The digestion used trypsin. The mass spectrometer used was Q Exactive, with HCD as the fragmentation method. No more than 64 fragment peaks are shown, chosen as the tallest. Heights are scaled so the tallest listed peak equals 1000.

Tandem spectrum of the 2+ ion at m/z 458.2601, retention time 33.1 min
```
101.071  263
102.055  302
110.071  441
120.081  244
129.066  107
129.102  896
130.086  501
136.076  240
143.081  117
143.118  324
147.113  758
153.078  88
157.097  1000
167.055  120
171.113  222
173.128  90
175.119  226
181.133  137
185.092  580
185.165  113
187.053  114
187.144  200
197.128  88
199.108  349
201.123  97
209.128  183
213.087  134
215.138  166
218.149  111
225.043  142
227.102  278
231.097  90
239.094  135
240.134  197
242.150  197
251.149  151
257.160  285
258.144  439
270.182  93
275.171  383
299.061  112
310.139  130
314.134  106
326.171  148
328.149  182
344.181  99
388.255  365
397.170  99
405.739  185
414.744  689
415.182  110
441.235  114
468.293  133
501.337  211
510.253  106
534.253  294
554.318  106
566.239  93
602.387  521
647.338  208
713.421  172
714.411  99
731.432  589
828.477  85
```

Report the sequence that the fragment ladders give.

The precursor ion at m/z 458.2601 carries charge 2+, so its neutral mass is 914.506 Da.

y series read C-terminus first; origin at water plus a proton (19.018):
y1 147.113: +128.095 = K
y2 275.171: +128.058 = Q
y3 388.255: +113.084 = L/I
y4 501.337: +113.082 = L/I
y5 602.387: +101.050 = T
y6 731.432: +129.045 = E
y7 828.477: +97.045 = P
Remainder from the last y ion to MH+: 87.04 = S

Reading the b ions from the N-terminus, with a proton (1.007) as the start:
b2 185.092: +184.085 = a gap that may be P + S (this step gives no order)
b3 314.134: +129.042 = E
b4 415.182: +101.048 = T

SPETILQK is the matched peptide, and its calculated mass is 914.507 Da. The ladders do not distinguish L from I.

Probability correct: 0.99
Annotation: 101.071 imm. Q, 102.055 imm. E, 129.102 y1-18, 130.086 y1-17, 147.113 y1, 157.097 a2, 185.092 b2, 187.144 int TI-28, 197.128 int TI-18, 199.108 int PE-28, 213.087 int ET-18, 215.138 int TI, 227.102 int PE, 231.097 int ET, 242.150 int LQ, 257.160 y2-18, 258.144 y2-17, 275.171 y2, 310.139 int PET-18, 314.134 b3, 326.171 int ETI-18, 328.149 int PET, 344.181 int ETI, 388.255 y3, 397.170 b4-18, 405.739 y7-18^2, 414.744 y7^2, 415.182 b4, 441.235 int PETI, 501.337 y4, 510.253 b5-18, 554.318 int PETIL, 602.387 y5, 713.421 y6-18, 731.432 y6, 828.477 y7